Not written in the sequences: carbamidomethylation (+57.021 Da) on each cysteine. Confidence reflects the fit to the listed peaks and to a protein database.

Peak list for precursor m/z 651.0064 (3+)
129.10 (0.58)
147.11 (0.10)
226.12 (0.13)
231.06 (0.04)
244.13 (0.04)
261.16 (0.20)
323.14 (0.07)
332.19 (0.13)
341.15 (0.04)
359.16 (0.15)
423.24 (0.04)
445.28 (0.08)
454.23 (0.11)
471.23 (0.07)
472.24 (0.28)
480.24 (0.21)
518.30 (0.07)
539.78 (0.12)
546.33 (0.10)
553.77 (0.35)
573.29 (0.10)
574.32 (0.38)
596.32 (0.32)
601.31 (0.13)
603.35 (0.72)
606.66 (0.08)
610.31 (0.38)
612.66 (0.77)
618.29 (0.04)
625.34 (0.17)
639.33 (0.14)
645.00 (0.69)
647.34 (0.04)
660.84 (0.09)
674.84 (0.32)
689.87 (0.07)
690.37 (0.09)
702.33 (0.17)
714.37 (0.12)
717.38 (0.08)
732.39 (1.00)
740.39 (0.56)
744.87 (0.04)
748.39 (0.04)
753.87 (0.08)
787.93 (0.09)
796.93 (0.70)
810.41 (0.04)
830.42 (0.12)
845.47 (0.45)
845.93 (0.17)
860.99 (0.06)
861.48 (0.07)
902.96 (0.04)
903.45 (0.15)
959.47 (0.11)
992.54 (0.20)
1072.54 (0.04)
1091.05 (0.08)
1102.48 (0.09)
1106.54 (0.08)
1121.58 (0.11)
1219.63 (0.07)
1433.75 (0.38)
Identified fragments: 147.11 -> y1 +K, 261.16 -> y2 +N, 332.19 -> y3 +A, 445.28 -> y4 +L, 546.33 -> y5 +T, 603.35 -> y6 +G, 732.39 -> y7 +E, 845.47 -> y8 +I, 423.24 -> y8^2, 992.54 -> y9 +F, 1121.58 -> y10 +E, 625.34 -> y11^2 +K, 689.87 -> y12^2 +E, 740.39 -> y13^2 +T, 796.93 -> y14^2 +L, 574.32 -> y15^3 +K, 612.66 -> y16^3 +D, 231.06 -> b2 +DD, 359.16 -> b3 +K, 472.24 -> b4 +L, 573.29 -> b5 +T, 702.33 -> b6 +E, 830.42 -> b7 +K, 959.47 -> b8 +E, 480.24 -> b8^2, 1106.54 -> b9 +F, 553.77 -> b9^2, 1219.63 -> b10 +I, 610.31 -> b10^2, 674.84 -> b11^2 +E, 753.87 -> b13^2 +GT, 810.41 -> b14^2 +L, 845.93 -> b15^2 +A, 129.10 -> y1-18, 244.13 -> y2-17, 714.37 -> y7-18, 787.93 -> y14-18^2, 341.15 -> b3-18, 454.23 -> b4-18, 471.23 -> b8-18^2, 601.31 -> b10-18^2, 744.87 -> b13-18^2, 645.00 -> prec-18^3, 518.30 -> int. KEFI, 690.37 -> y12^2 13C
Best match: DDKLTEKEFIEGTLANK
Chance of being right: 0.99
PTMs: none | Elemental formula: C85H139N21O31 | Monoisotopic mass: 1949.9946 Da | Precursor error: +1.4 ppm | Protein match: Recoverin (RCVRN, P35243) | Position in protein: 164-180 | Species: Homo sapiens | Measured neutral mass: 1949.997 Da | Order taken from the database: none

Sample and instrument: The sample derives from Homo sapiens. The fragmentation method was HCD.